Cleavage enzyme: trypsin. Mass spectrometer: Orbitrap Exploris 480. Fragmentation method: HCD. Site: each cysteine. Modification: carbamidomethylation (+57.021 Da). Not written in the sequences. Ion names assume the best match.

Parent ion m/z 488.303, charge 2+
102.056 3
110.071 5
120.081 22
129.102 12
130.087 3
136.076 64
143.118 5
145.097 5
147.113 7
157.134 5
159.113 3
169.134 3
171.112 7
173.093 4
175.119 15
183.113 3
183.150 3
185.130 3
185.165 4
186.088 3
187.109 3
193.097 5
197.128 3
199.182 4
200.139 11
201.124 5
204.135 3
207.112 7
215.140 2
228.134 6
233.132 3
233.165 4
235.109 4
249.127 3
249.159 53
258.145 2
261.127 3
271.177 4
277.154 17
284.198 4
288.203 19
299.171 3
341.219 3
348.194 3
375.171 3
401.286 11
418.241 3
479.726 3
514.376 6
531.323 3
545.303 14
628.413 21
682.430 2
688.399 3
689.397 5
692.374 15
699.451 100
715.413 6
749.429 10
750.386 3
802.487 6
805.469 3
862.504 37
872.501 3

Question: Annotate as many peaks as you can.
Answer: imm(Y) at 136.076 | y1+ at 175.119 | internal AN at 186.088 | internal NI-CO at 200.139 | internal YA-CO at 207.112 | internal NI at 228.134 | internal YA at 235.109 | a2+ at 249.159 | y2-NH3+ at 271.177 | b2+ at 277.154 | y2+ at 288.203 | internal ANI at 299.171 | internal NII at 341.219 | b3+ at 348.194 | y3+ at 401.286 | y4+ at 514.376 | y5+ at 628.413 | y6-NH3+ at 682.430 | b6+ at 688.399 | y6+ at 699.451 | y7+ at 862.504

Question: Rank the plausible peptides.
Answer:
1) LYANIILR | 0.99